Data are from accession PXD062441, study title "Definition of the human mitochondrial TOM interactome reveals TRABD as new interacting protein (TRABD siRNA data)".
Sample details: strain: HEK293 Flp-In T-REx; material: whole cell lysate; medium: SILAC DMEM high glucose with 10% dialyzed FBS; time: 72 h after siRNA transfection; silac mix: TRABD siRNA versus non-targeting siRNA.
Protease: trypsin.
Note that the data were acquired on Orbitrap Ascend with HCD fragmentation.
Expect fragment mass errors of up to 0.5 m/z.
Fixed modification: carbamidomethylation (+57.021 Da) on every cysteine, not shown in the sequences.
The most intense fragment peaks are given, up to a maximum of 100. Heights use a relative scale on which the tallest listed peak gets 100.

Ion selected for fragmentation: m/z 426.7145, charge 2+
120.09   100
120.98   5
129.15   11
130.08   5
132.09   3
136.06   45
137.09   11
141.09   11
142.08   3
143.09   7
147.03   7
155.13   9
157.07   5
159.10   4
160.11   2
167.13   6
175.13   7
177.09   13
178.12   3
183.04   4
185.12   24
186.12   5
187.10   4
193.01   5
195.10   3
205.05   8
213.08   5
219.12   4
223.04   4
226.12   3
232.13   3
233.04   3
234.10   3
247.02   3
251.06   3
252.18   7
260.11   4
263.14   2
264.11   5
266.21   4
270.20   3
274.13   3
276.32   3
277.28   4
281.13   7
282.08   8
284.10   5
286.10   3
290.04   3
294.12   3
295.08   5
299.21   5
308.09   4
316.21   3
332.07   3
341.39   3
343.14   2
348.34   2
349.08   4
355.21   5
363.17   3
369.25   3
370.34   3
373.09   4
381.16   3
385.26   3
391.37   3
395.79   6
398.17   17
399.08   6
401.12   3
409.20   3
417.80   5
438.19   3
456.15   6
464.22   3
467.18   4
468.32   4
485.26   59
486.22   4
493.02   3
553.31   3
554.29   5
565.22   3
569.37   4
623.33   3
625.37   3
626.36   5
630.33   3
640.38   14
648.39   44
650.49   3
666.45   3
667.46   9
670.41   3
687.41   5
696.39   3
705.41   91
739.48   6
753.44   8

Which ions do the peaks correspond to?
y1 185.12
y2 299.21
y3 398.17
y4 485.26
y5 648.39
y6 705.41
b2 205.05
b5 554.29
a2 177.09
a6 640.38
immonium Y 136.06
y3 13C 399.08
y4 13C 486.22

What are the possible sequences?
* FGYSVNR[+10.0083] [0.99]

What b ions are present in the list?
b2 and b5.